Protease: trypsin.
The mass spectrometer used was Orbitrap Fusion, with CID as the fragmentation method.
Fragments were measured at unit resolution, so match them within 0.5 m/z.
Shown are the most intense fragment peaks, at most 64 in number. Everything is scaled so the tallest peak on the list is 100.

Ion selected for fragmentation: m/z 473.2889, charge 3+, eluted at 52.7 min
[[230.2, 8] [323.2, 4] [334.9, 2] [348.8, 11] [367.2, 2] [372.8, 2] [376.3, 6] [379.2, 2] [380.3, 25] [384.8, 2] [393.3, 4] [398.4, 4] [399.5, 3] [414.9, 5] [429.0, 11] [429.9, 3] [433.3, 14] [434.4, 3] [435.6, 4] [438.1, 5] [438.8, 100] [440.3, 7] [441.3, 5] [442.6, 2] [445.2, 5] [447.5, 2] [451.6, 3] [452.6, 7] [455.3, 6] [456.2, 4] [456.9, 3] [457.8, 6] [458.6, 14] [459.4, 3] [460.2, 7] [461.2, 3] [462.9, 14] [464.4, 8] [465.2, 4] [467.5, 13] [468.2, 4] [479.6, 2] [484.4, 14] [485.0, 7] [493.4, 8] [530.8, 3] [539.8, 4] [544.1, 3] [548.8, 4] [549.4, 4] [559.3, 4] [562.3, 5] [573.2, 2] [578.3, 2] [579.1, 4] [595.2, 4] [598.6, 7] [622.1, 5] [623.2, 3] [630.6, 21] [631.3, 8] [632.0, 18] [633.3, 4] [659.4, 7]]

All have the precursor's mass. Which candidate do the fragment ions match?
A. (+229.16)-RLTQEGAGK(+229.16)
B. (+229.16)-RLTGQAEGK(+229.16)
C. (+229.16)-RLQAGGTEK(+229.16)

It's B: (+229.16)-RLTGQAEGK(+229.16). Matched b and y ions by option: 6 for A, 8 for B and 3 for C.

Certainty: very high, 98%
Annotation: 376.3 y1 | 433.3 y2 | 562.3 y3 | 633.3 y4 | 429.0 b6^2+ | 484.4 b7-H2O^2+ | 467.5 precursor-H2O^3+ | 434.4 y2 iso1